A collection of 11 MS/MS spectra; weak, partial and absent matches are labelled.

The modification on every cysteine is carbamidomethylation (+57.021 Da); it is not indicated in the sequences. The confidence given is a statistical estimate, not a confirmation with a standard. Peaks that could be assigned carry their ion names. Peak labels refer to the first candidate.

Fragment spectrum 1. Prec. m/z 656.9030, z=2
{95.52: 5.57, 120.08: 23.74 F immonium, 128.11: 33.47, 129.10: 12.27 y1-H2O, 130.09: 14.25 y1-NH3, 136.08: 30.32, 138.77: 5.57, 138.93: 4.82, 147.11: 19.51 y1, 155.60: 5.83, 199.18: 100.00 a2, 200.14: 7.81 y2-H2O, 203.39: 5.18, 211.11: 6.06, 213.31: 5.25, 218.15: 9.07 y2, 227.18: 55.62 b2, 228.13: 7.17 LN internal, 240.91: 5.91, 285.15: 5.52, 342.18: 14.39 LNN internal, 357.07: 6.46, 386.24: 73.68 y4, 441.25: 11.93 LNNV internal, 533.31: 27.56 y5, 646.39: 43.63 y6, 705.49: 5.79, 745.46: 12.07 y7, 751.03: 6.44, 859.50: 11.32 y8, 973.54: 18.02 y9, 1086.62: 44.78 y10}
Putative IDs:
1. LILNNVLFPAAK - 0.99
Share of listed intensity explained: 79% | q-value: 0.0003 | Precursor neutral mass: 1311.791 Da | Residues whose order the peaks leave open: P9-A10

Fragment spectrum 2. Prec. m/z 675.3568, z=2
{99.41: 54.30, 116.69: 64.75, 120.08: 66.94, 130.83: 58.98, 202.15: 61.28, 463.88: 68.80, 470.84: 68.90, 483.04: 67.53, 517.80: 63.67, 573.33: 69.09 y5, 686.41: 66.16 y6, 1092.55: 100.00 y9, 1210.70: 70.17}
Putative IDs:
1. SAVNEYLIQANK - 0.90
Share of listed intensity explained: 27% | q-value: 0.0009 | Precursor neutral mass: 1348.699 Da | Residues whose order the peaks leave open: S1-V3, N4-Y6, I8-K12

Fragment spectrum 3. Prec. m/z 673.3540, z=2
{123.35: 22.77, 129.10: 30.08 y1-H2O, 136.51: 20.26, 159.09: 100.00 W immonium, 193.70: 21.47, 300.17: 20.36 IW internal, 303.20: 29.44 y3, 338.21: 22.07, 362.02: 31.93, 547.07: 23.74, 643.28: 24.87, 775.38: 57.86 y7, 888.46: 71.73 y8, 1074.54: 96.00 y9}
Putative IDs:
1. SAIWLEEVDGVK - 0.90
Share of listed intensity explained: 71% | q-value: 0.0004 | Protein match: Lipoprotein (SAMN05444388_108132, A0A1M5RFH9) | Precursor neutral mass: 1344.693 Da | Residues whose order the peaks leave open: S1-I3, E6-D9, G10-K12

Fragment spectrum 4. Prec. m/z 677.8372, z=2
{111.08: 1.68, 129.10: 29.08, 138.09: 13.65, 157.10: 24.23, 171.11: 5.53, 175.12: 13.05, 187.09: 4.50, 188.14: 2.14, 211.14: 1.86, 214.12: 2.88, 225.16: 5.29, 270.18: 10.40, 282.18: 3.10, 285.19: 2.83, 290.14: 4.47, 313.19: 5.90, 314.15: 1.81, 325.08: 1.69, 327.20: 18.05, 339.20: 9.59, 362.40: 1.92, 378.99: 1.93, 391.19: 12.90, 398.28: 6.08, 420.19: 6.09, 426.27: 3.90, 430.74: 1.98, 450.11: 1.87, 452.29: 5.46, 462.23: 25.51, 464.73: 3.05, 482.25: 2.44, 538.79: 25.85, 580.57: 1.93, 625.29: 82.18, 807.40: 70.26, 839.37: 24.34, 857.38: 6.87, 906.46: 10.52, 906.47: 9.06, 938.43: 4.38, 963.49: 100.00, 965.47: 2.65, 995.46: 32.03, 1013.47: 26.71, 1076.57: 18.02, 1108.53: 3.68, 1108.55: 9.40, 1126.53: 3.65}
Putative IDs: unidentified
Precursor neutral mass: 1353.660 Da

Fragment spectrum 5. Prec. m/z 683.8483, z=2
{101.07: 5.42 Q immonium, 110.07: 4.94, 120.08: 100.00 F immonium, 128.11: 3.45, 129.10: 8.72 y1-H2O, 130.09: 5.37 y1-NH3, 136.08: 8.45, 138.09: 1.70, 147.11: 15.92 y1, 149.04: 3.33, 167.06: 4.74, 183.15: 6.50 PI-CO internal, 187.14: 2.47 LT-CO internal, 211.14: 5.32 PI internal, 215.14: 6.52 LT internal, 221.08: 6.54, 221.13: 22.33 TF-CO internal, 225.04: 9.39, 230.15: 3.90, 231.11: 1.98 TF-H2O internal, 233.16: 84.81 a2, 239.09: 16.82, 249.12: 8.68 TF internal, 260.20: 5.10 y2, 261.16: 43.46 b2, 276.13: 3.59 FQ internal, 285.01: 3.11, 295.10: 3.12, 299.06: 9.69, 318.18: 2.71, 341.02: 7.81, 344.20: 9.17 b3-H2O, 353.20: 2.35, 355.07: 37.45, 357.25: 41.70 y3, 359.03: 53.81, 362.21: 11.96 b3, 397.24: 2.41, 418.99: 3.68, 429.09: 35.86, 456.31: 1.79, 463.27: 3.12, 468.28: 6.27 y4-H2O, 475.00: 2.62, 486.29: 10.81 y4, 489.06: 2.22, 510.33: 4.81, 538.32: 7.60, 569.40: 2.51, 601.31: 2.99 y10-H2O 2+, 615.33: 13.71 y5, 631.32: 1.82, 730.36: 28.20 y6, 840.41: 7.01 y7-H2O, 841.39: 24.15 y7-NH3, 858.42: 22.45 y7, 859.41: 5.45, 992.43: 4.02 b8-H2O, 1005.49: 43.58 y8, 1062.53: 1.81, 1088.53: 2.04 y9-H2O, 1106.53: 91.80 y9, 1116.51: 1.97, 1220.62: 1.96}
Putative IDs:
1. FLTFQDEEPIK - 0.99
Share of listed intensity explained: 71% | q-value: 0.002 | Protein match: DNA-binding response regulator, OmpR family, contains REC and winged-helix (WHTH) domain (SAMN05444388_104116, A0A1M5MBT7) | Precursor neutral mass: 1365.682 Da | Residues whose order the peaks leave open: F1-L2

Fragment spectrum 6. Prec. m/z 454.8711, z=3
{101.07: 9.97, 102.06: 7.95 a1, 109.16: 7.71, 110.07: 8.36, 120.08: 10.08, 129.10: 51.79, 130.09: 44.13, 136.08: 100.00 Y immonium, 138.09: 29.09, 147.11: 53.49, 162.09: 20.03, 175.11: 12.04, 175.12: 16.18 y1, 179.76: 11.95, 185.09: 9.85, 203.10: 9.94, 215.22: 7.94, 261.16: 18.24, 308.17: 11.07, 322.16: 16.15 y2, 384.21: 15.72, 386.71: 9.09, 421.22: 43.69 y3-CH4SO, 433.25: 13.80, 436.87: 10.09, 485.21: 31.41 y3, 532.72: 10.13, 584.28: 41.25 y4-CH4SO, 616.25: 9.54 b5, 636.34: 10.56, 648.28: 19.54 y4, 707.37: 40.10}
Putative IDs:
1. EKDENVYYM[+15.9949]R - 0.85
Share of listed intensity explained: 40% | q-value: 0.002 | Protein match: Outer membrane protein assembly factor BamB, contains PQQ-like beta-propeller repeat (SAMN05444388_10182, A0A1M6RVF6) | Precursor neutral mass: 1361.591 Da | Residues whose order the peaks leave open: E1-N5

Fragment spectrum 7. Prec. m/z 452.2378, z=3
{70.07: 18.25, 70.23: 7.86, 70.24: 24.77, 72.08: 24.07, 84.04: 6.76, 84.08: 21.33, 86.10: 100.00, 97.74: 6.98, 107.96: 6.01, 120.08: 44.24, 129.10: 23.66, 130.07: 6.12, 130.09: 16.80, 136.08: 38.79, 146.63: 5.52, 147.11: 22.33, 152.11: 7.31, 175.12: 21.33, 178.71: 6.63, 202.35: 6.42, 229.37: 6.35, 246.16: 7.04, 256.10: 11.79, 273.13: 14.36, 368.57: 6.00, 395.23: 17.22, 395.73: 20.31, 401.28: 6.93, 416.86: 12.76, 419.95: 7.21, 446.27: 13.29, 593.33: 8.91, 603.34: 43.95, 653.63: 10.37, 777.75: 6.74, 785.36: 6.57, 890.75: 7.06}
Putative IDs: none found
Precursor neutral mass: 1353.692 Da

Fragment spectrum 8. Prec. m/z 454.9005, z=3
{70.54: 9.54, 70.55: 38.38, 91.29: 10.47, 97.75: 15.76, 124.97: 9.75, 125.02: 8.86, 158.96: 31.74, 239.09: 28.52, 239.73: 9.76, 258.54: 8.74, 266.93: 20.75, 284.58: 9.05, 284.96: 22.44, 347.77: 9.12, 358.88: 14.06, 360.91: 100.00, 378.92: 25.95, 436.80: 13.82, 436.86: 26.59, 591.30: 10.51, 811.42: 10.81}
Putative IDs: no peptide assigned
Precursor neutral mass: 1361.680 Da

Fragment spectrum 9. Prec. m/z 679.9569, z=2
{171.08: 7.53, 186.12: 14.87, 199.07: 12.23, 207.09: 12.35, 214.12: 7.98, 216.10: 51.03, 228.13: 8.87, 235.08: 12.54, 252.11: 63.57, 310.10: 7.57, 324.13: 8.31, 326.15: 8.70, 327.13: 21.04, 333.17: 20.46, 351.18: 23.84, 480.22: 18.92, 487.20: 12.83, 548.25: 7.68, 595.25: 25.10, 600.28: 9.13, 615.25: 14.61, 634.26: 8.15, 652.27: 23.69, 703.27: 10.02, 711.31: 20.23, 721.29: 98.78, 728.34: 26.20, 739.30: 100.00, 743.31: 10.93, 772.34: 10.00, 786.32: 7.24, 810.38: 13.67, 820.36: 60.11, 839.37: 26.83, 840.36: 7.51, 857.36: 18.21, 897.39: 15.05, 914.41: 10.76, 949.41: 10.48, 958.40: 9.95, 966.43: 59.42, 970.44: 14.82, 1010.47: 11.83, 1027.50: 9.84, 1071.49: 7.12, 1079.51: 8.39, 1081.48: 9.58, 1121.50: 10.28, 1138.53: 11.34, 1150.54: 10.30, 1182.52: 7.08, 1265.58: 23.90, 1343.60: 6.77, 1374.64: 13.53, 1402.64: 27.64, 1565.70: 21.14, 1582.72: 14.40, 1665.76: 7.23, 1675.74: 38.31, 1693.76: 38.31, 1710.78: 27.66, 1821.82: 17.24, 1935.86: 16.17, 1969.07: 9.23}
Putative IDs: unidentified
Precursor neutral mass: 1357.899 Da

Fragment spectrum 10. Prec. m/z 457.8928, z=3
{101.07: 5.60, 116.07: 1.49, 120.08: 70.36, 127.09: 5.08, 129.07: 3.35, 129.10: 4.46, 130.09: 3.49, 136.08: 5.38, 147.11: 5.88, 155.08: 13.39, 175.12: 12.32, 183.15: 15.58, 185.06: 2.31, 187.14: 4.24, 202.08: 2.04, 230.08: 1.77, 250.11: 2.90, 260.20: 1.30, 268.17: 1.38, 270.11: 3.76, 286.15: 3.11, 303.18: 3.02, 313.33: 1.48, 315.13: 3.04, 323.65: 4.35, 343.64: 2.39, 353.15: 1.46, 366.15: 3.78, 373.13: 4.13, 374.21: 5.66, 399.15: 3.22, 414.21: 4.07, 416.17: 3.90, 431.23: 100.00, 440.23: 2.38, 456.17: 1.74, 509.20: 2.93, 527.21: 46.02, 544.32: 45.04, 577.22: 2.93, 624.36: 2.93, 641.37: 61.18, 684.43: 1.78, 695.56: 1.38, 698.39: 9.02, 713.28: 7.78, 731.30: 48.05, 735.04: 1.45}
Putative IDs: unassigned
Precursor neutral mass: 1370.657 Da

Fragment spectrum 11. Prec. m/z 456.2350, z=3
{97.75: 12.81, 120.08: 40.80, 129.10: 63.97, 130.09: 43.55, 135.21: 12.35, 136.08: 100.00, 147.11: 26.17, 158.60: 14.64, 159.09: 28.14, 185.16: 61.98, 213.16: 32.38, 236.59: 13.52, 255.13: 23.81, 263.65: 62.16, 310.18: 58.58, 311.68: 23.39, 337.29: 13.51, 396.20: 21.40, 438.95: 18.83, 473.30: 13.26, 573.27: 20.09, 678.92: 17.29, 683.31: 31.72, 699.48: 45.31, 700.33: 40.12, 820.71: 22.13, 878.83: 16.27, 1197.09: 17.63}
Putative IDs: unassigned
Precursor neutral mass: 1365.683 Da

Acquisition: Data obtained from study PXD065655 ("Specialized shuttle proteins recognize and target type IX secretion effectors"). Source species: Flavobacterium johnsoniae. For digestion, trypsin was used. Spectra were acquired on Q Exactive Plus. Fragment peaks have been charge-reduced to 1+ wherever their charge could be determined.